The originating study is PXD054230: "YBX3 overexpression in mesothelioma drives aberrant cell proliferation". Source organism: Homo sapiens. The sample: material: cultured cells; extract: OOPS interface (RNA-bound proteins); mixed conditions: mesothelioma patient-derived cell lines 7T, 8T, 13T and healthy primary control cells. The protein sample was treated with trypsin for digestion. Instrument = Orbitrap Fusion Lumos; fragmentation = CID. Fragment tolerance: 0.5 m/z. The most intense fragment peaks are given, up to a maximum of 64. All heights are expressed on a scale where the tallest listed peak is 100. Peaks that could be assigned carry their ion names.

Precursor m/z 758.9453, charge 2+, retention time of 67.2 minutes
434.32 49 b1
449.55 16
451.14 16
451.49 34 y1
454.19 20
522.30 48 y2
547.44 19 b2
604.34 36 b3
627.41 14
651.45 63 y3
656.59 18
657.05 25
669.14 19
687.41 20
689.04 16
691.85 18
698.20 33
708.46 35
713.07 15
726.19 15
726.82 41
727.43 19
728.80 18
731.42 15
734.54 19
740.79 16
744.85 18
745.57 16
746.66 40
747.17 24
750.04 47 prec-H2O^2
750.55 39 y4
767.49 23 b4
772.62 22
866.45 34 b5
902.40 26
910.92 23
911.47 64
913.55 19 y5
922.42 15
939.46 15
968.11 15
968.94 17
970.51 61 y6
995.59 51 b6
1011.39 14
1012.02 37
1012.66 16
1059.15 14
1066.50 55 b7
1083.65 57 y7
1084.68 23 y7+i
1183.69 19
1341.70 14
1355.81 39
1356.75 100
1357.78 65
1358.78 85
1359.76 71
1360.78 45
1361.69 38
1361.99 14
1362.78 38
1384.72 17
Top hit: [TMTpro]-ELGYVEAK[TMTpro]
Probability: 99%
Could also be: none
Elemental formula: C57[13C]14H115N11[15N]4O20
Precursor mass error: -2.2 ppm
Intensity explained: 33%
Backbone bonds with an ion: 7 of 7
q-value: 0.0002
Protein: Lysyl oxidase homolog 2 (LOXL2, Q9Y4K0)
Residues: 99-106
Residues the ladder does not order: none